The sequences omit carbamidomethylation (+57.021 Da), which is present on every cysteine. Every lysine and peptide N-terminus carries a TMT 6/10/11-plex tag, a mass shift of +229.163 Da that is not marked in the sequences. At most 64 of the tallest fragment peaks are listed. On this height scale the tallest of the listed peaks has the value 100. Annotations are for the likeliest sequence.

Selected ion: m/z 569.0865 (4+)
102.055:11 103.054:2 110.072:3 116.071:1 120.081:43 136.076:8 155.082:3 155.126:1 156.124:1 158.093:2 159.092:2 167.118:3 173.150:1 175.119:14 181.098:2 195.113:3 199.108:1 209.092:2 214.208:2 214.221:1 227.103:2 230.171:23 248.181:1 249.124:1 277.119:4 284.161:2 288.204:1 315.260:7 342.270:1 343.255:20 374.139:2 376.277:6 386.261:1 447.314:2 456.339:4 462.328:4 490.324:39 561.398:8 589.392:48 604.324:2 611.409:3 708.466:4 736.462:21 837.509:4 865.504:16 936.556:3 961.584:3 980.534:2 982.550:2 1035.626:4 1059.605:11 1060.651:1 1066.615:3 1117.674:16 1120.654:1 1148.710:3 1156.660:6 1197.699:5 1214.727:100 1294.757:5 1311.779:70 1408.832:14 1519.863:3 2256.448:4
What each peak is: 175.119: y1, 288.204: y2, 604.324: y5, 961.584: y6, 1060.651: y7, 1117.674: y8, 1214.727: y9, 1311.779: y10, 1408.832: y11, 343.255: b1, 490.324: b2, 589.392: b3, 736.462: b4, 865.504: b5, 1059.605: b7, 1156.660: b8, 158.093: y1-NH3, 1197.699: y9-NH3, 1519.863: y12-H2O, 315.260: a1, 462.328: a2, 561.398: a3, 708.466: a4, 837.509: a5, 155.082: PG internal, 167.118: PP-CO internal, 195.113: PP internal, 199.108: EP-CO internal, 209.092: EP-H2O internal, 227.103: EP internal, 249.124: FE-CO internal, 277.119: FE internal, 611.409: PGVK internal, 102.055: imm(E), 120.081: imm(F), 230.171: tag ion
Match: IFVFEPPPGVKANMLR
Chance of being right: 99%
Molecular formula: C102[13C]8H175N23[15N]2O24S; Monoisotopic mass: 2272.3172 Da; Error: -0.1 ppm; Matched intensity: 88%; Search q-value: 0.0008; Protein's organism: Homo sapiens

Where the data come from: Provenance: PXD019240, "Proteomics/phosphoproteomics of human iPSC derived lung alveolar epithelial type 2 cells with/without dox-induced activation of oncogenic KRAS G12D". The sample originates from Homo sapiens. Conditions of this sample: strain: iPSC line with NKX2-1 GFP and SFTPC tdTomato reporters; material: iPSC-derived alveolar epithelial type 2 cells; genotype: doxycycline-inducible KRAS G12D in AAVS1; extract: whole proteome; tmt mix: doxycycline vs vehicle. The digest was prepared with trypsin. Acquisition was done on Q Exactive HF-X. Multiply charged fragments may be listed at their singly charged m/z, since the data were charge-deconvoluted.